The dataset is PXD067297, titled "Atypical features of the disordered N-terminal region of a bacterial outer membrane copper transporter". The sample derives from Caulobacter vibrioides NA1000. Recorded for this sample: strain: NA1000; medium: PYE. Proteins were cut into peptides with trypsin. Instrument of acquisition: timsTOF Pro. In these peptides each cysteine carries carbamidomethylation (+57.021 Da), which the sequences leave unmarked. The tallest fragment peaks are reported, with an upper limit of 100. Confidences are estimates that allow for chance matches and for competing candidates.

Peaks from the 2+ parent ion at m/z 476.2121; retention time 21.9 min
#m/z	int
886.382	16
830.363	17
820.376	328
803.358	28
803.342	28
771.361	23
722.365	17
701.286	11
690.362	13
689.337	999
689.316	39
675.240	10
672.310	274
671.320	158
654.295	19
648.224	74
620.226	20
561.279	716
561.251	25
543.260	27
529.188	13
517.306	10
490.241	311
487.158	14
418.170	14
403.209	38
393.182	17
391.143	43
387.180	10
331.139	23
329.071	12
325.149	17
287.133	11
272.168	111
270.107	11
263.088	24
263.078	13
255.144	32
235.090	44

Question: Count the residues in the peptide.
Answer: A total of 8 residues.

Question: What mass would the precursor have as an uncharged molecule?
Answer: Taking the proton mass 1.00728 off the m/z and then multiplying by 2 gives 950.410 Da.

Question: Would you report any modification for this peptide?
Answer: None to report.

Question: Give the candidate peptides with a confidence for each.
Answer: MMQASMPR (0.99)

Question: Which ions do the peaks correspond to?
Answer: 235.090 (a2+), 255.144 (y2-NH3+), 263.088 (b2+), 272.168 (y2+), 287.133 (int QAS), 331.139 (int MQA), 391.143 (b3+), 403.209 (y3+), 418.170 (int MQAS), 490.241 (y4+), 561.279 (y5+), 671.320 (y6-H2O+), 672.310 (y6-NH3+), 689.337 (y6+), 803.358 (y7-NH3+), 820.376 (y7+)

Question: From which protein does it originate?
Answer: NADH-quinone oxidoreductase subunit B (nuoB, B8GWV5), residues 84 to 91.

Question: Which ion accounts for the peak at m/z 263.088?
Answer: m/z 263.088: b2+, the first 2 residues (MM), charge 1+.

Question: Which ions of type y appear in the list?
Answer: y2, y3, y4, y5, y6 and y7.

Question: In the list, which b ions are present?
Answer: b2 and b3.